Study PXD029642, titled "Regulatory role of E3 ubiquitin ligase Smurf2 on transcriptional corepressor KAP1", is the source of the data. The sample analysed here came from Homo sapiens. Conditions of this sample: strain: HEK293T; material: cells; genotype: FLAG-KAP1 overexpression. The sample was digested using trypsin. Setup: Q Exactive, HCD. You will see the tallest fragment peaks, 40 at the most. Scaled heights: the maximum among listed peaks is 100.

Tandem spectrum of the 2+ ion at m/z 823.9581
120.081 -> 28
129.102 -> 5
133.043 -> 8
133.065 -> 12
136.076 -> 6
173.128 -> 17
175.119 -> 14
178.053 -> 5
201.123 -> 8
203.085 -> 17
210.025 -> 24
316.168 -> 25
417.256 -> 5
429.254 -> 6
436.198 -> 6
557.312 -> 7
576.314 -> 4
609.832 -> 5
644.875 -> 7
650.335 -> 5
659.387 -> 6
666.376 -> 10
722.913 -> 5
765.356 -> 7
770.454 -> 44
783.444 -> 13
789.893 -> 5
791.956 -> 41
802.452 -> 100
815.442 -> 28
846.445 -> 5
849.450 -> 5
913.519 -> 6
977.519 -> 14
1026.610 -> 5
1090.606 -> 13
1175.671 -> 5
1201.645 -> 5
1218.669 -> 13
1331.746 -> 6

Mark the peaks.
175.12 is y1 +R | 417.26 is y3 +NK | 659.39 is y5 +EL | 977.52 is y7 +M[Oxidation]K[Carbamyl] | 1090.61 is y8 +I | 1218.67 is y9 +Q | 609.83 is y9^2 | 1331.75 is y10 +L | 666.38 is y10^2 | 722.91 is y11^2 +I | 203.09 is b2 +MA | 316.17 is b3 +I | 429.25 is b4 +L | 557.31 is b5 +Q | 913.52 is y7-CH4SO | 1026.61 is y8-CH4SO | 1201.65 is y9-NH3 | 791.96 is p-CH4SO^2 | 815.44 is p-NH3^2

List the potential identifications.
MAILQIM[Oxidation]K[Carbamyl]ELNKR [90%]

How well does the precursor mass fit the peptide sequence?
The m/z should be 823.9577 in theory, so the error is +0.5 ppm.

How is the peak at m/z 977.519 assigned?
The peak at m/z 977.519 is y7: the last 7 residues (MKELNKR), charge 1+.